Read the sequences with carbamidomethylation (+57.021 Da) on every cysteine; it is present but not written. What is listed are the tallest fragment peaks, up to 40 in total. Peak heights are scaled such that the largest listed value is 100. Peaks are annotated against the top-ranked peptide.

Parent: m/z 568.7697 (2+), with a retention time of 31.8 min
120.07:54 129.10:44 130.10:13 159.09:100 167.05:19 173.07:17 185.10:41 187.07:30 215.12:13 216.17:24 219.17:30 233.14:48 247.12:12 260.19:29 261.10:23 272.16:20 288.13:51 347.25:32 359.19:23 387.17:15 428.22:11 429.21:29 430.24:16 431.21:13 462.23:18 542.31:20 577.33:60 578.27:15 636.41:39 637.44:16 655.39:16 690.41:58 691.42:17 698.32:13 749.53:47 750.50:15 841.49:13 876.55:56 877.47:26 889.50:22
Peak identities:
* 260.19 = y2
* 347.25 = y3
* 462.23 = y4
* 577.33 = y5
* 690.41 = y6
* 876.55 = y7
* 261.10 = b2
* 429.21 = b3-H2O
* 542.31 = b4-H2O
* 233.14 = a2
* 159.09 = imm. W
* 578.27 = y5 M+1
* 691.42 = y6 M+1
ID: EMWIDDSKL
How sure: very strong, 99%
Also possible: n/a
PTMs: none | Backbone bonds with an ion: 6 of 8 | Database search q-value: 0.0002 | Protein: Uncharacterized protein (Nmar_1063, A9A4I1) | Position in protein: 176-184 | Species: Nitrosopumilus maritimus | Stretches of unproven order: E1-M2, K8-L9

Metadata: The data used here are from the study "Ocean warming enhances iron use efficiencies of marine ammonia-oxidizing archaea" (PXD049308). The sample derives from Nitrosopumilus maritimus SCM1. Experimental condition: strain: SCM1; material: whole cells; medium: trace metal clean medium with 1 mM ammonia. Digestion of the proteins employed trypsin. Instrument: Orbitrap Fusion. Expect fragment mass errors of up to 0.5 m/z.